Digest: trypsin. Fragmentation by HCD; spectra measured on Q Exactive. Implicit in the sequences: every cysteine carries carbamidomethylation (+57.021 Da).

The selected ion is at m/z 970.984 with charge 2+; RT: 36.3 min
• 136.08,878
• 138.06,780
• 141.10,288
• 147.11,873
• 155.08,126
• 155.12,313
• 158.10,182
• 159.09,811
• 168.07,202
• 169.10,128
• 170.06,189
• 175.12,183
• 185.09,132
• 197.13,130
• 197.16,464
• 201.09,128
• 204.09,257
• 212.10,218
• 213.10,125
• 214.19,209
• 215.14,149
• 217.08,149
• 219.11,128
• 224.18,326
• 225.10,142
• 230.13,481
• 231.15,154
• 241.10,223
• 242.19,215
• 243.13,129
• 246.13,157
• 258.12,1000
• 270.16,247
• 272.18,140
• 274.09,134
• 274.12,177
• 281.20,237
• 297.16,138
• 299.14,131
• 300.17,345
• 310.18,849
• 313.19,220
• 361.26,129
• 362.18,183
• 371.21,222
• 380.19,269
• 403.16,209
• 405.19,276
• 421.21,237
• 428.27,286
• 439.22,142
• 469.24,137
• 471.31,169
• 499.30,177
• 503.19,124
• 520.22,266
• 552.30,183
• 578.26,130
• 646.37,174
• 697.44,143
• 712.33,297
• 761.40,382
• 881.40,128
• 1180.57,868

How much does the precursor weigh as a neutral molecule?
1939.953 Da, found by subtracting 1.00728 from the m/z and multiplying the difference by 2.

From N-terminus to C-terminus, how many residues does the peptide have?
16 residues.

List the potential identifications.
KIWAFDPNSGLCLEYK
Posterior probability: 0.99

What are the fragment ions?
147.11 → y1+
310.18 → y2+
439.22 → y3+
552.30 → y4+
712.33 → y5+
1180.57 → y10+
242.19 → b2+
428.27 → b3+
499.30 → b4+
646.37 → b5+
761.40 → b6+
421.21 → y3-H2O+
224.18 → b2-H2O+
214.19 → a2+
471.31 → a4+
299.14 → int. PNS
371.21 → int. IWA
403.16 → int. CLE
405.19 → int. WAF
469.24 → int. PNSGL
520.22 → int. WAFD
136.08 → Imm-Y
159.09 → Imm-W

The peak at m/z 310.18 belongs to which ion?
The ion at m/z 310.18 is y2+, corresponding to the last 2 residues (YK), charge 1+.

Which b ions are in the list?
b2, b3, b4, b5 and b6.